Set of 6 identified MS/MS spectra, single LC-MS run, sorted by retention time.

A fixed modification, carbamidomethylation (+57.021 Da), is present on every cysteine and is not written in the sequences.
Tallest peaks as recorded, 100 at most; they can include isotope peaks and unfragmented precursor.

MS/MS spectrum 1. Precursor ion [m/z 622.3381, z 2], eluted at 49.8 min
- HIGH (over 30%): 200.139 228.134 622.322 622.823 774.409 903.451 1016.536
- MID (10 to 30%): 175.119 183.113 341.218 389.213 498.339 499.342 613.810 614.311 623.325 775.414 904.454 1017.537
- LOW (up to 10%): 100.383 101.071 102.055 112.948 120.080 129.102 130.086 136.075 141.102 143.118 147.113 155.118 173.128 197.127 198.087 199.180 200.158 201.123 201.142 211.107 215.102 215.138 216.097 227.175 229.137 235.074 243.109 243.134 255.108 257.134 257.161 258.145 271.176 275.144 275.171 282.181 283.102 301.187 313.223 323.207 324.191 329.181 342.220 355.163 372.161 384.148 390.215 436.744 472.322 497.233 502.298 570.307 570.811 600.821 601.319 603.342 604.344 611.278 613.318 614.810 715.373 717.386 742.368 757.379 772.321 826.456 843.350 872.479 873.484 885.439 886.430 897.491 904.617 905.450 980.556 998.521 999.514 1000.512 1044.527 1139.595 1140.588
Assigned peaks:
- y1, 147.11
- y2, 275.17
- y3, 389.21
- y4, 502.30
- y5, 603.34
- y6, 717.39
- y7, 774.41
- y8, 903.45
- y9, 1016.54
- b2, 228.13
- b3, 341.22
- b7, 742.37
- y1-H2O, 129.10
- y1-NH3, 130.09
- y2-H2O, 257.16
- y2-NH3, 258.15
- y7-NH3, 757.38
- y8-H2O, 885.44
- y8-NH3, 886.43
- y9-H2O, 998.52
- y9-NH3, 999.51
- b2-NH3, 211.11
- b3-H2O, 323.21
- b3-NH3, 324.19
- a2, 200.14
- a3, 313.22
- int(TL-H2O), 197.13
- int(NT-H2O), 198.09
- int(LL-CO), 199.18
- int(TL), 215.14
- int(NT), 216.10
- int(LL), 227.18
- int(NQ), 243.11
- int(LE), 243.13
- int(NTL), 329.18
- Imm-Q, 101.07
- Imm-E, 102.06
- a2 M+1, 201.14
- b2 M+1, 229.14
- b3 M+1, 342.22
- y3 M+1, 390.22
- y5 M+1, 604.34
- y7 M+1, 775.41
- y8 M+1, 904.45
- y8 M+2, 905.45
- y9-NH3 M+1, 1000.51
- y9 M+1, 1017.54
Best hit: NLLEGNTLNQK
Posterior probability: 99%

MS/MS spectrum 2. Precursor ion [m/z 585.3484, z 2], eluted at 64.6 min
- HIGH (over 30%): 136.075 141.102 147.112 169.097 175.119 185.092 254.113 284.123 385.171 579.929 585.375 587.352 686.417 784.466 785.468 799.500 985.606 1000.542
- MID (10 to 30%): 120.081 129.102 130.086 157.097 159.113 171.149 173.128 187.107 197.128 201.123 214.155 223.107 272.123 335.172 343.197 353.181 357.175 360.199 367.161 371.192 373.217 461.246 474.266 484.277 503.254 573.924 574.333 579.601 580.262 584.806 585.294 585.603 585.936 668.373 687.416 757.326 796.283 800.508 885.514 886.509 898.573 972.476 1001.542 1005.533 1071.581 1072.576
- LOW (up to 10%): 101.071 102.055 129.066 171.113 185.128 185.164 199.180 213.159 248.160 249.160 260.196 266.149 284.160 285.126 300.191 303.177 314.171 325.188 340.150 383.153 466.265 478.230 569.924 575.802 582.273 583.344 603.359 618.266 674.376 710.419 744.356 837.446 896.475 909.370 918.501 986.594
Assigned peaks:
- y1, 175.12
- y3, 373.22
- y4, 474.27
- y5, 587.35
- y6, 686.42
- y7, 799.50
- y8, 898.57
- y9, 985.61
- b2, 185.09
- b3, 272.12
- b4, 371.19
- b5, 484.28
- b6, 583.34
- b3-H2O, 254.11
- b4-H2O, 353.18
- b5-H2O, 466.27
- a2, 157.10
- a4, 343.20
- int(PSV-H2O), 266.15
- int(PSV), 284.16
- int(SVI), 300.19
- y6 M+1, 687.42
- y7 M+1, 800.51
Best hit: SPSVIVLTPTR
Posterior probability: 99%

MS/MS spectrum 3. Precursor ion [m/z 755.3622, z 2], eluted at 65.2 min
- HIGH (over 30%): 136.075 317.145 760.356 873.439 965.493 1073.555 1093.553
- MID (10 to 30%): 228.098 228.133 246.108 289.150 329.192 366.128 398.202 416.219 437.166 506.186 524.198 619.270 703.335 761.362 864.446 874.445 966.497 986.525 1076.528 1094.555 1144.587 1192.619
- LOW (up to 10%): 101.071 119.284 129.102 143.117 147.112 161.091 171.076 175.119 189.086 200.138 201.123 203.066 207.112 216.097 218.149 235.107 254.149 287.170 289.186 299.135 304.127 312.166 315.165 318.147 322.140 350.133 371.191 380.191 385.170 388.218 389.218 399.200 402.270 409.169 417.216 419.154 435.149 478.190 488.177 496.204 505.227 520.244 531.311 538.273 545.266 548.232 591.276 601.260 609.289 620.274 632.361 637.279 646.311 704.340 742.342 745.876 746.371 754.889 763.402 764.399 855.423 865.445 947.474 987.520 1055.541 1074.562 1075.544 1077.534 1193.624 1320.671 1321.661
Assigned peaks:
- y1, 175.12
- y3, 329.19
- y4, 416.22
- y5, 545.27
- y6, 646.31
- y7, 703.34
- y8, 760.36
- y9, 873.44
- y10, 986.53
- y11, 1073.56
- y12, 1144.59
- b2, 203.07
- b3, 366.13
- b4, 437.17
- b5, 524.20
- b6, 637.28
- y3-NH3, 312.17
- y4-NH3, 399.20
- y8-H2O, 742.34
- y9-H2O, 855.42
- y11-H2O, 1055.54
- b4-H2O, 419.15
- b5-H2O, 506.19
- b6-H2O, 619.27
- a4, 409.17
- a5, 496.20
- a6, 609.29
- int(SI), 201.12
- int(YA-CO), 207.11
- int(GGT), 216.10
- int(IGG), 228.13
- int(YA), 235.11
- int(YAS-H2O), 304.13
- int(YAS), 322.14
- int(DYA), 350.13
- Imm-Y, 136.08
- b6-H2O M+1, 620.27
- y7 M+1, 704.34
- y8 M+1, 761.36
- y9 M+1, 874.45
- y10 M+1, 987.52
- y11 M+1, 1074.56
Best hit: SDYASIIGGTESPGR
Posterior probability: 99%
Apparently also in the isolation window: TSGAVQTTMTELAAK, charge 2, m/z 754.89; its peaks: y1 147.11, b2 189.09, y2 218.15, b3 246.11, y3 289.19, b4 317.15, y4 402.27, y5 531.31, y6 632.36, b8 746.37, y7 763.40, y8 864.45, y9 965.49, y10 1093.55, y11 1192.62, y13 1320.67

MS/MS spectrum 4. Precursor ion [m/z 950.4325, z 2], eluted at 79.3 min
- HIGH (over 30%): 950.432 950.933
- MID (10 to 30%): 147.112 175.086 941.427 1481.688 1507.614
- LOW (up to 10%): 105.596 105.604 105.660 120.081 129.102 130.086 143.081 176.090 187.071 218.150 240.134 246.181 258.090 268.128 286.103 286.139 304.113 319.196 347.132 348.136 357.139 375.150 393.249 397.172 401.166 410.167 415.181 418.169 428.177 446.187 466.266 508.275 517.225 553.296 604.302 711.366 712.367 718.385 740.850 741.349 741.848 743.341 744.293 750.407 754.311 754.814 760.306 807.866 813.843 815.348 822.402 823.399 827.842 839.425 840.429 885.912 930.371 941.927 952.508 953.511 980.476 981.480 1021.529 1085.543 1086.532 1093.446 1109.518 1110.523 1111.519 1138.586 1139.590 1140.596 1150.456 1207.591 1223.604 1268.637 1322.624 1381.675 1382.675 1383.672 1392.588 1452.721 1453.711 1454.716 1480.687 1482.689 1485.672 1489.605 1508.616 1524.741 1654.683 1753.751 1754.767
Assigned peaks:
- y1, 147.11
- y2, 246.18
- y3, 393.25
- y4, 508.28
- y6, 750.41
- y8, 1021.53
- y10, 1207.59
- y10^2, 604.30
- y11, 1322.62
- y12, 1485.67
- y12^2, 743.34
- y13^2, 807.87
- y15^2, 885.91
- b2, 187.07
- b3, 286.14
- b4, 415.18
- b10, 1150.46
- b12, 1392.59
- b13, 1507.61
- b13^2, 754.31
- b14, 1654.68
- b14^2, 827.84
- b15, 1753.75
- y1-H2O, 129.10
- y1-NH3, 130.09
- b3-H2O, 268.13
- b4-H2O, 397.17
- b13-H2O, 1489.61
- prec-H2O^2, 941.43
- prec^2, 950.43
- Imm-F, 120.08
- b13^2 M+1, 754.81
- prec-H2O^2 M+1, 941.93
- prec^2 M+1, 950.93
- b13 M+1, 1508.62
- b15 M+1, 1754.77
Best hit: EGVEYDADRDLEDFVK
Posterior probability: 99%
Apparently also in the isolation window: STDAAANEWLQGTSFTAK, charge 2, m/z 949.45; its peaks: y2 218.15, b3 304.11, y3 319.20, b4 375.15, b5 446.19, y4 466.27, b6 517.23, y5 553.30, y7 711.37, b8 760.31, y8 839.43, y9 952.51, y10 1138.59, y12 1381.68

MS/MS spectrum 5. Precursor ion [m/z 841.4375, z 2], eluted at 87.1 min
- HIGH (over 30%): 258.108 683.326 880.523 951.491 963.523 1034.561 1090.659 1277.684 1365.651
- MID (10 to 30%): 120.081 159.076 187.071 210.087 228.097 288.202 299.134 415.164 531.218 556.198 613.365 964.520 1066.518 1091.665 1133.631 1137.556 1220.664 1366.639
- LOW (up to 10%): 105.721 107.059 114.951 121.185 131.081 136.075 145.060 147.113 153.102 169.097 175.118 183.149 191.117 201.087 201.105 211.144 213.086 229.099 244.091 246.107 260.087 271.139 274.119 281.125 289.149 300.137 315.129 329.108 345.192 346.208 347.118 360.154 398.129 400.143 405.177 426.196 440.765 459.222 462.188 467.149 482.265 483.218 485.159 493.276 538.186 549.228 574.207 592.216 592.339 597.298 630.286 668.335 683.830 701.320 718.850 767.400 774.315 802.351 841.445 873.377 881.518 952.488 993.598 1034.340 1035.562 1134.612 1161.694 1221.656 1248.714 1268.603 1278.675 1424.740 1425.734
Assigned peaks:
- y1, 175.12
- y5, 597.30
- y6, 668.34
- y7, 767.40
- y9, 963.52
- y9^2, 482.27
- y10, 1034.56
- y11, 1133.63
- y12, 1220.66
- y13, 1277.68
- y14, 1424.74
- b2, 187.07
- b3, 258.11
- b4, 405.18
- b6, 549.23
- b6-H2O, 531.22
- b7-H2O, 630.29
- b8-H2O, 701.32
- a2, 159.08
- Imm-F, 120.08
- y9 M+1, 964.52
- y10 M+1, 1035.56
- y14 M+1, 1425.73
Best hit: DAAFGSVAPVVATFSSR
Posterior probability: 90%
Apparently also in the isolation window: ASSAPMADPFDVFAQK, charge 2, m/z 841.40; its peaks: y1 147.11, b3 246.11, y3 346.21, y4 493.28, y5 592.34, y8 951.49, y9 1066.52, y10 1137.56, y11 1268.60, y12 1365.65

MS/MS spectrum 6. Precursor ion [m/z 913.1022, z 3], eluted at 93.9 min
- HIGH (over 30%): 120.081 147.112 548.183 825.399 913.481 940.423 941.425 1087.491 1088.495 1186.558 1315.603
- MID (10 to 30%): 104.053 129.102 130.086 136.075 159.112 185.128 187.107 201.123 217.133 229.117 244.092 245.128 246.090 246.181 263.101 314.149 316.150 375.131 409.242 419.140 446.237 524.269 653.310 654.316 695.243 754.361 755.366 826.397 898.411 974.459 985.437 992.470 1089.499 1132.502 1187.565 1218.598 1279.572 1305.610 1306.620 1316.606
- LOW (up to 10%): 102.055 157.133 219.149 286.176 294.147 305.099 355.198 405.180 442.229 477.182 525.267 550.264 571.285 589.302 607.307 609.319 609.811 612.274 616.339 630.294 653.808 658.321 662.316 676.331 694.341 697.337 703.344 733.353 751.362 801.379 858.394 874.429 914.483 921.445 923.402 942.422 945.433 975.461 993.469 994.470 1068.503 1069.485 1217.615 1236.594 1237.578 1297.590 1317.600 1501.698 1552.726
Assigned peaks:
- y1, 147.11
- y2, 246.18
- y3, 409.24
- y4, 524.27
- y5, 653.31
- y6, 754.36
- y7, 825.40
- y8, 940.42
- y9, 1087.49
- y10, 1186.56
- y11, 1315.60
- y13, 1501.70
- y17^2, 945.43
- b2, 185.13
- b3, 286.18
- b6, 607.31
- b7, 694.34
- b8, 751.36
- b11, 992.47
- b13, 1236.59
- y1-H2O, 129.10
- y1-NH3, 130.09
- y8-NH3, 923.40
- y9-H2O, 1069.49
- y11-H2O, 1297.59
- b4-H2O, 355.20
- b5-H2O, 442.23
- b6-H2O, 589.30
- b7-H2O, 676.33
- b8-H2O, 733.35
- b11-H2O, 974.46
- b14-H2O, 1305.61
- a2, 157.13
- int(SV-CO), 159.11
- int(SV), 187.11
- int(VE-CO), 201.12
- int(PF-CO), 217.13
- int(VE), 229.12
- int(PF), 245.13
- int(FD), 263.10
- int(SVE), 316.15
- Imm-E, 102.06
- Imm-F, 120.08
- Imm-Y, 136.08
- y4 M+1, 525.27
- y5 M+1, 654.32
- y6 M+1, 755.37
- y7 M+1, 826.40
- y8 M+1, 941.43
- y8 M+2, 942.42
- b11-H2O M+1, 975.46
- b11 M+1, 993.47
- b11 M+2, 994.47
- y9 M+1, 1088.50
- y9 M+2, 1089.50
- y10 M+1, 1187.57
- b14-H2O M+1, 1306.62
- y11 M+1, 1316.61
- y11 M+2, 1317.60
Best hit: IATSSFSGPSGPFSVEVFDATEDYVK
Posterior probability: 99%

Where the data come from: Sample organism: Marchantia polymorpha. Sample conditions: run type: fraction series; material: thallus with rhizoids; pooled conditions: Tak-1, Tak-2, Mpfer-1, Mpmri-1; extract: strong cation exchange fractionation; fraction: SCX fraction 5. The digest was prepared with trypsin. Mass spectrometer: Q Exactive Plus. Fragmentation method: HCD.